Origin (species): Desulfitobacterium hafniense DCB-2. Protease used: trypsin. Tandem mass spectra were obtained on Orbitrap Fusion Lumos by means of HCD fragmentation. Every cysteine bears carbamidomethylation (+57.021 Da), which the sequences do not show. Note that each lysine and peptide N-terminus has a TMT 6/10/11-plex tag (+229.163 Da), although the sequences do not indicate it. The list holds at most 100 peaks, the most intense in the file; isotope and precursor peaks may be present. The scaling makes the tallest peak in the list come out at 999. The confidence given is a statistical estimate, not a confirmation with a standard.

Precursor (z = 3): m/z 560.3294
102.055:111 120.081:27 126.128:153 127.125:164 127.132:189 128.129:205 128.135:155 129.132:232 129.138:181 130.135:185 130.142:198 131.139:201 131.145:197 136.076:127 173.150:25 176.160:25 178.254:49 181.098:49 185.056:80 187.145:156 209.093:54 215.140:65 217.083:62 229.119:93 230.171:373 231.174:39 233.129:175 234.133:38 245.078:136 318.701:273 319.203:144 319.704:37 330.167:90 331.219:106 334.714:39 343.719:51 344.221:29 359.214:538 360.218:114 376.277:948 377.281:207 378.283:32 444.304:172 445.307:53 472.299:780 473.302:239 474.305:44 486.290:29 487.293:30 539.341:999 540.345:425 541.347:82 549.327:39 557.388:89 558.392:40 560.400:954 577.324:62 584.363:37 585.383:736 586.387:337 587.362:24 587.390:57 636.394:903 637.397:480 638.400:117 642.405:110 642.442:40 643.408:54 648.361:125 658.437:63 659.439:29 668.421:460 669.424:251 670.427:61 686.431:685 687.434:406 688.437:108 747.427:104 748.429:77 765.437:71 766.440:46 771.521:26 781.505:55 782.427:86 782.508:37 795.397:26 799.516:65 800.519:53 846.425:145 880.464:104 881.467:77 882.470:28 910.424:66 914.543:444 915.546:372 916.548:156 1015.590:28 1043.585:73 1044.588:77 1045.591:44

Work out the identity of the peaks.
376.28 = y1 +K, 539.34 = y2 +Y, 636.39 = y3 +P, 318.70 = y3++, 765.44 = y4 +E, 880.46 = y5 +D, 359.21 = b1 +E, 472.30 = b2 +I, 585.38 = b3 +I, 686.43 = b4 +T, 799.52 = b5 +I, 914.54 = b6 +D, 1043.59 = b7 +E, 747.43 = y4-H2O, 668.42 = b4-H2O, 781.51 = b5-H2O, 331.22 = a1, 444.30 = a2, 557.39 = a3, 658.44 = a4, 771.52 = a5, 1015.59 = a7, 187.15 = int. IT-CO, 215.14 = int. IT, 217.08 = int. DE-CO, 229.12 = int. ID, 245.08 = int. DE, 330.17 = int. TID, 102.06 = immonium E, 136.08 = immonium Y, 230.17 = intact tag, 126.13 = reporter, 127.13 = reporter, 127.13 = reporter, 128.13 = reporter, 128.14 = reporter, 129.13 = reporter, 129.14 = reporter, 130.14 = reporter, 130.14 = reporter, 131.14 = reporter, 131.15 = reporter, 231.17 = intact tag isotope, 319.20 = y3++ isotope, 319.70 = y3++ 2nd isotope, 360.22 = b1 isotope, 377.28 = y1 isotope, 378.28 = y1 2nd isotope, 445.31 = a2 isotope, 473.30 = b2 isotope, 474.31 = b2 2nd isotope, 540.35 = y2 isotope, 541.35 = y2 2nd isotope, 558.39 = a3 isotope, 586.39 = b3 isotope, 587.39 = b3 2nd isotope, 637.40 = y3 isotope, 638.40 = y3 2nd isotope, 659.44 = a4 isotope, 669.42 = b4-H2O isotope, 670.43 = b4-H2O 2nd isotope, 687.43 = b4 isotope, 688.44 = b4 2nd isotope, 748.43 = y4-H2O isotope, 766.44 = y4 isotope, 782.51 = b5-H2O isotope, 800.52 = b5 isotope, 881.47 = y5 isotope, 882.47 = y5 2nd isotope, 915.55 = b6 isotope, 916.55 = b6 2nd isotope, 1044.59 = b7 isotope, 1045.59 = b7 2nd isotope

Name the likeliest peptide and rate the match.
EIITIDEPYK
Posterior probability: 99%
Not ruled out: -